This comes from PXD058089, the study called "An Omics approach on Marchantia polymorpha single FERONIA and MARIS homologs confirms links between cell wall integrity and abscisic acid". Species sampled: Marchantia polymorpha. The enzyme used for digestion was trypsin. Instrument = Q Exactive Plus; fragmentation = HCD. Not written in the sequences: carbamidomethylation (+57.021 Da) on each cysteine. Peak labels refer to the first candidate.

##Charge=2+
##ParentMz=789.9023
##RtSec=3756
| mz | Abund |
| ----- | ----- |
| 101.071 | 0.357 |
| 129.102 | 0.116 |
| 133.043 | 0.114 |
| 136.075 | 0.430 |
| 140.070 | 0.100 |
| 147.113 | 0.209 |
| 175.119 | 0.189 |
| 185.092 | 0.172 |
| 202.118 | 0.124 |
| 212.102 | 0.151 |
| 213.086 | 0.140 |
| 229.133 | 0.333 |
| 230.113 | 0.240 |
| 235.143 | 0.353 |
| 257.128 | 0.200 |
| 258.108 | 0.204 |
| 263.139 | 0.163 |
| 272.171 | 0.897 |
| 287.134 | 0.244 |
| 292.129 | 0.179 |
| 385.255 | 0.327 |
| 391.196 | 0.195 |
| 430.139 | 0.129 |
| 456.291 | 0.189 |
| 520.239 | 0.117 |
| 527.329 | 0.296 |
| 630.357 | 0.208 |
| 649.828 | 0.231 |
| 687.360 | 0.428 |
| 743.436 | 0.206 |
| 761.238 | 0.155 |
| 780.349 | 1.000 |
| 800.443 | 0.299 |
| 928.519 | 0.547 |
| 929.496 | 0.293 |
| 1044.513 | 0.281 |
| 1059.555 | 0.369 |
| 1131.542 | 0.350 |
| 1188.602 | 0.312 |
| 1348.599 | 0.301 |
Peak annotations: 928.519 y9; 136.075 immonium Y; 1059.555 y10; 101.071 immonium Q; 235.143 a2; 1188.602 y11; 649.828 y12-H2O^2; 147.113 y1; 630.357 y6; 743.436 y7; 391.196 b3; 263.139 b2; 520.239 b4; 129.102 y1-H2O
Peptide call: VYQEMGQINANAIK
Probability: 99%
Lower-ranked matches: none close
Calculated mass: 1577.7872 Da
Precursor mass error: +1.8 ppm
Precursor neutral mass: 1577.790 Da
Residues whose order the peaks leave open: V1-Y2, G6-Q7, N9-I13
Probable second peptide in the scan: QTGCSDELCAALPR, charge 2, m/z 789.36; its peaks: 175.119 y1; 230.113 b2; 272.171 y2; 287.134 b3; 385.255 y3; 456.291 y4; 527.329 y5; 687.360 y6; 800.443 y7; 1044.513 y9; 1131.542 y10; 1348.599 y12